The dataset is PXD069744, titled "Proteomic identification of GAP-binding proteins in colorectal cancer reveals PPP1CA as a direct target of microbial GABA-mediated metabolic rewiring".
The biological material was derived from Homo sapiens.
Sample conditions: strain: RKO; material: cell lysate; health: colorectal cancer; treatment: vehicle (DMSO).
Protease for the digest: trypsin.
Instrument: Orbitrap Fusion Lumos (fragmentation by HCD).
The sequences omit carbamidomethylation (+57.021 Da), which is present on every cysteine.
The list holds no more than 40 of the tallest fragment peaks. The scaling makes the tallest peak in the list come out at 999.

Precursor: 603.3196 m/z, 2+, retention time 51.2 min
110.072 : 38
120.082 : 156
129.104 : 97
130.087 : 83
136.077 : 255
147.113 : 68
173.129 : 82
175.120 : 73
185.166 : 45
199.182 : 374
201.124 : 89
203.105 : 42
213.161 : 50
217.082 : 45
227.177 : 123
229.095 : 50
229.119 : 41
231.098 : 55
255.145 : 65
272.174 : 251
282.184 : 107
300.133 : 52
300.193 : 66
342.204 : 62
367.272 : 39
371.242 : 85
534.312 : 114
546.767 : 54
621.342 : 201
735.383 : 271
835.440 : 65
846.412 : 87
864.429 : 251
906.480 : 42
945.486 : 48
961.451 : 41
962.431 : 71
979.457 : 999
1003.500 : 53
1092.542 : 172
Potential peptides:
1) LLN(+0.98)ENSYVPR (prob. 99%)
Molecular formula: C53H84N14O18; Monoisotopic mass: 1204.6088 Da; Matched intensity: 74%; Taxon: Homo sapiens
Identified fragments:
110.072 : 38 = ?
120.082 : 156 = ?
129.104 : 97 = ?
130.087 : 83 = ?
136.077 : 255 = Y immonium
147.113 : 68 = ?
173.129 : 82 = ?
175.120 : 73 = y1
185.166 : 45 = ?
199.182 : 374 = a2
201.124 : 89 = internal LN(+0.98)-CO
203.105 : 42 = ?
213.161 : 50 = ?
217.082 : 45 = ?
227.177 : 123 = b2
229.095 : 50 = ?
229.119 : 41 = internal LN(+0.98)
231.098 : 55 = ?
255.145 : 65 = y2-NH3
272.174 : 251 = y2
282.184 : 107 = ?
300.133 : 52 = ?
300.193 : 66 = ?
342.204 : 62 = b3
367.272 : 39 = ?
371.242 : 85 = y3
534.312 : 114 = y4
546.767 : 54 = y9++
621.342 : 201 = y5
735.383 : 271 = y6
835.440 : 65 = ?
846.412 : 87 = y7-H2O
864.429 : 251 = y7
906.480 : 42 = ?
945.486 : 48 = ?
961.451 : 41 = y8-H2O
962.431 : 71 = y8-NH3
979.457 : 999 = y8
1003.500 : 53 = ?
1092.542 : 172 = y9